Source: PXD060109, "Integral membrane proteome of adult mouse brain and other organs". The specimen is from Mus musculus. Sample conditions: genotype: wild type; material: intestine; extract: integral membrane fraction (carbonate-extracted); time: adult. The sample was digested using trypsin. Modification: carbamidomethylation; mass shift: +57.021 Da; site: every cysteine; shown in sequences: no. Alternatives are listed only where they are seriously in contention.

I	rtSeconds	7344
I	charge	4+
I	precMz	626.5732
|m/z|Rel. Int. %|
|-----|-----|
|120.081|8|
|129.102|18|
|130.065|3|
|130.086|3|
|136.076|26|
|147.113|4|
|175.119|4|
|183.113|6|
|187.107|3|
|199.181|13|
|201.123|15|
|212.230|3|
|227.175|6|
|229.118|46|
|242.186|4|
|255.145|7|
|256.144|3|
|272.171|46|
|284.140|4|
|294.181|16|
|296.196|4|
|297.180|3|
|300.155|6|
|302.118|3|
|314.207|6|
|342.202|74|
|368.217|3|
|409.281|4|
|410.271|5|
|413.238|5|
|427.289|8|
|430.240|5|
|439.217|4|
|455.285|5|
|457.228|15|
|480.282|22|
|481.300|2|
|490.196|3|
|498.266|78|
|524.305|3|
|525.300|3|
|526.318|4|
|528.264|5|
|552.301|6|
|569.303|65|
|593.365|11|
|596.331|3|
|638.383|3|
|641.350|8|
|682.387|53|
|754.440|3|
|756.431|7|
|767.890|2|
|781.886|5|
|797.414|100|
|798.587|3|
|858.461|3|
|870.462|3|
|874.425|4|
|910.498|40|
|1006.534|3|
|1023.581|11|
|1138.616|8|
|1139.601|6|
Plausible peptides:
1. LKTCIDFKPWSGEANYISVFK | 0.99
Modifications: only the fixed ones; Elemental formula: C117H175N27O32S; Calculated monoisotopic mass: 2502.2617 Da; Mass error: +0.8 ppm; Explained intensity: 17%; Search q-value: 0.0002; Protein match: Meprin A subunit beta (Mep1b, Q61847); Residues: 101-121; Organism: Mus musculus; Observed mass: 2502.264 Da; Order not shown by the fragments: L1-K2, T3-K8, W10-E13, S18-V19
Fragment annotation:
- 120.081: immonium F
- 129.102: y1-H2O+
- 130.086: y1-NH3+
- 136.076: immonium Y
- 147.113: y1+
- 242.186: b2+
- 294.181: y2+
- 480.282: y4+
- 490.196: int. TCID
- 552.301: b9++
- 593.365: y5+
- 756.431: y6+
- 781.886: b13++
- 870.462: y7+
- 874.425: b15++
- 1006.534: b8+
Likely co-fragmented peptide: LDLLDLAPEPR [z=2] - y1+ 175.119, b2+ 229.118, y2+ 272.171, b3+ 342.202, b4+ 455.285, y4+ 498.266, y5+ 569.303, y6+ 682.387, y7+ 797.414, y8+ 910.498, y9+ 1023.581, y10+ 1138.616